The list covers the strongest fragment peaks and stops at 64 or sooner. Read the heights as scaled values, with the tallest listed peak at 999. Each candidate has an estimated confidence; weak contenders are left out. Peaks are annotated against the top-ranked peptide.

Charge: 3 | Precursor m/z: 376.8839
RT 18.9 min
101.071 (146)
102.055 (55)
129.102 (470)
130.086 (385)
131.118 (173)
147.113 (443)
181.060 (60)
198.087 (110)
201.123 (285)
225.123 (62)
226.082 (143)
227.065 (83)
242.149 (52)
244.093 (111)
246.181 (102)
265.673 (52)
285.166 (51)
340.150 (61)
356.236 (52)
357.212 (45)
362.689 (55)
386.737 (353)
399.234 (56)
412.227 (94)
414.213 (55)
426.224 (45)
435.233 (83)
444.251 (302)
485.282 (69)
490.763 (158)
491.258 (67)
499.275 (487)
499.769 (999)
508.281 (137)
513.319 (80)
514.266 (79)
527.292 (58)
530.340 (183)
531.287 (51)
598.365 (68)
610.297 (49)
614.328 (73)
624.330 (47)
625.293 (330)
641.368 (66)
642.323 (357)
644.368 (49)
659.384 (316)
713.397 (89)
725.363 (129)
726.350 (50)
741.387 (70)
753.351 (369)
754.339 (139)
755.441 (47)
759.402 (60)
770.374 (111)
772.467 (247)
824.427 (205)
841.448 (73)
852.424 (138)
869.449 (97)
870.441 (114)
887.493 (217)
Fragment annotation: y1 = 147.113 | y2 = 246.181 | y4 = 530.340 | y4++ = 265.673 | y5 = 659.384 | y6 = 772.467 | y6++ = 386.737 | y7 = 887.493 | y7++ = 444.251 | y8++ = 508.281 | b2 = 242.149 | y1-H2O = 129.102 | y1-NH3 = 130.086 | y3-NH3 = 357.212 | y4-NH3 = 513.319 | y5-H2O = 641.368 | y6-NH3 = 755.441 | y8-H2O++ = 499.275 | y8-NH3++ = 499.769 | b2-NH3 = 225.123 | b3-NH3 = 340.150 | QD internal = 244.093 | RQ internal = 285.166 | LER internal = 399.234 | ERQ internal = 414.213 | LERQ internal = 527.292 | imm Q = 101.071 | imm E = 102.055
Call: IQDLERQVK
ID confidence: 0.99
Modified residues: none
Elemental formula: C48H85N15O16
Monoisotopic mass: 1127.6299 Da
Share of listed intensity explained: 57%
Backbone bonds with an ion: 7 of 8
Precursor neutral mass: 1127.630 Da
Residues whose order the peaks leave open: R6-Q7

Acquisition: MS/MS fragmentation: HCD. Material: synthetic peptides.